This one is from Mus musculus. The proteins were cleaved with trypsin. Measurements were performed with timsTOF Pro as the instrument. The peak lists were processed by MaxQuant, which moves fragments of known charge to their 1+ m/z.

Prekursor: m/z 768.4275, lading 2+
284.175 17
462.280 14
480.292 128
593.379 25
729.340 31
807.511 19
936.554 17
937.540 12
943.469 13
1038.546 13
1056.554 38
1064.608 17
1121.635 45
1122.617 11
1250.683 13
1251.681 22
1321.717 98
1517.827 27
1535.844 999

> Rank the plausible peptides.
TIAEGQEK(hib)IPVHK
ID confidence: 0.90

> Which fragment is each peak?
- prec, 1535.84
- y4, 480.29
- y11, 1321.72
- y9, 1121.64
- b9, 1056.55
- b7, 729.34
- y5, 593.38
- y6, 807.51
- y7, 936.55
- y2, 284.18
- y8, 1064.61
- y4-H2O, 462.28
- b8, 943.47
- b9-H2O, 1038.55
- y10, 1250.68

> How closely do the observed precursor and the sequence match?
By calculation the m/z is 768.4250, which means an error of +3.2 ppm.

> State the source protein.
Glutaminase kidney isoform, mitochondrial (Gls, D3Z7P3), residues 151 to 163.